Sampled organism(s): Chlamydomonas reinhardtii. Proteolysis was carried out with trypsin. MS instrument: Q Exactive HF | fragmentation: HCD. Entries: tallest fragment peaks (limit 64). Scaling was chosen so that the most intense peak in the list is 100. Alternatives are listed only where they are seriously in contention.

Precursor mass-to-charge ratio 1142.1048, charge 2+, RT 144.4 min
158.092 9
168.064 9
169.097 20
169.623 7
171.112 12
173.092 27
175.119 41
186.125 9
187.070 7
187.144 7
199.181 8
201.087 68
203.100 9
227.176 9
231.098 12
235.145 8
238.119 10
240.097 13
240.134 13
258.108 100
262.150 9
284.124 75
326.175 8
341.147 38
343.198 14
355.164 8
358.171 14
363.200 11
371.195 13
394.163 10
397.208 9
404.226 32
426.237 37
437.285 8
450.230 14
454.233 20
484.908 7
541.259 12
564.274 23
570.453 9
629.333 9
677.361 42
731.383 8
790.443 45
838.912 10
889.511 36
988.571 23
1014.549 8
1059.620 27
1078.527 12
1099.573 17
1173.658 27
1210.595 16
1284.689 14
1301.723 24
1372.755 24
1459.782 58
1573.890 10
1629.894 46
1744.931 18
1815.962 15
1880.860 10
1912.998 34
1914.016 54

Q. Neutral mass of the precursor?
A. 2282.195 Da, where the mass equals 2 times (m/z − 1.00728).

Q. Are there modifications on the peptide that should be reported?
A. No, nothing to report.

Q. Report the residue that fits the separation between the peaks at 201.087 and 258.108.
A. A residue mass of 57.021, that of glycine (G), matches the observed gap of 57.021.

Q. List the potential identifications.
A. AEGLPADGLSAQNAVVILNSTSR (99%)

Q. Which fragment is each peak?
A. 158.092 is y1-NH3; 169.097 is PA internal; 171.112 is GL internal; 173.092 is a2; 175.119 is y1; 187.070 is EG internal; 199.181 is IL-CO internal; 201.087 is b2; 227.176 is IL internal; 240.097 is b3-H2O; 258.108 is b3; 262.150 is y2; 284.124 is PAD internal; 341.147 is PADG internal; 343.198 is a4; 363.200 is y3; 371.195 is b4; 397.208 is EGLP internal; 450.230 is y4; 454.233 is PADGL internal; 541.259 is PADGLS internal; 564.274 is y5; 677.361 is y6; 790.443 is y7; 889.511 is y8; 988.571 is y9; 1059.620 is y10; 1173.658 is y11; 1284.689 is y12-NH3; 1301.723 is y12; 1372.755 is y13; 1459.782 is y14; 1629.894 is y16; 1744.931 is y17; 1815.962 is y18; 1912.998 is y19; 1914.016 is y19 isotope

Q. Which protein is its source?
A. Cytoplasmic dynein 2 heavy chain 1 (DHC1B, Q9SMH5), residues 3271 to 3293 (other genes whose proteins hold it: 1).

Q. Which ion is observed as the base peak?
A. The identity of the m/z 258.108 peak is b3: the first 3 residues (AEG), charge 1+.

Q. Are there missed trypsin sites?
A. No site was missed.

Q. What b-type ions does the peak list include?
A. b2, b3 and b4.